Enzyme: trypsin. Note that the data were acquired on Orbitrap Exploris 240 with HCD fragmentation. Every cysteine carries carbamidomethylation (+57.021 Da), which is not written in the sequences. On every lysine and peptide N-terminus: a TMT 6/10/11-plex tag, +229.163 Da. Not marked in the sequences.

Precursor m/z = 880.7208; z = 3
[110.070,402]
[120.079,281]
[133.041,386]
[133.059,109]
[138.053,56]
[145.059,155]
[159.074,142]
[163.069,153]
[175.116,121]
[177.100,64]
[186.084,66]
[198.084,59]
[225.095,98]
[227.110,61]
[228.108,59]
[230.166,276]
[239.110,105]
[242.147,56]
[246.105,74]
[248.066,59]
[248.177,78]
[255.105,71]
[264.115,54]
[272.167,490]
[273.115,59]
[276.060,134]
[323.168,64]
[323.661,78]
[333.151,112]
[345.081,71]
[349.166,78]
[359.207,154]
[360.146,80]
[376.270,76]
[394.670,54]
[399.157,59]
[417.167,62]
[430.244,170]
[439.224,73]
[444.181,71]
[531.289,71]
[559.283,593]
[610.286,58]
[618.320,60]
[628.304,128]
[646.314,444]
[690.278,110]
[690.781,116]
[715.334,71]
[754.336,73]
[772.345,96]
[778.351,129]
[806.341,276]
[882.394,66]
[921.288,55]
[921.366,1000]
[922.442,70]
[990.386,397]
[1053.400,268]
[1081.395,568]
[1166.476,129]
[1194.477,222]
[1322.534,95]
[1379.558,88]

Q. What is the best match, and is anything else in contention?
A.
- EAESCDCLQGFQLTHSLGGGTGS 99%

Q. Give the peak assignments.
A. immonium H at 110.070; immonium F at 120.079; immonium C(cam) at 133.041; y(2)-H2O+ at 145.059; int. GT at 159.074; y(2)+ at 163.069; int. QG at 186.084; int. HS at 225.095; tag ion at 230.166; int. TH at 239.110; int. LQ at 242.147; y(3)-H2O+ at 246.105; int. SC at 248.066; y(3)+ at 264.115; int. GGGT at 273.115; int. CD at 276.060; int. QGF at 333.151; b(1)+ at 359.207; y(5)-H2O+ at 360.146; y(6)-H2O+ at 417.167; b(2)+ at 430.244; int. LTHS at 439.224; a(3)+ at 531.289; b(3)+ at 559.283; a(4)+ at 618.320; b(4)-H2O+ at 628.304; b(4)+ at 646.314; y(15)-NH3++ at 715.334; y(9)-H2O+ at 754.336; y(9)+ at 772.345; a(5)+ at 778.351; b(5)+ at 806.341; b(6)+ at 921.366; a(7)+ at 1053.400; b(7)+ at 1081.395; a(8)+ at 1166.476; b(8)+ at 1194.477; b(9)+ at 1322.534; b(10)+ at 1379.558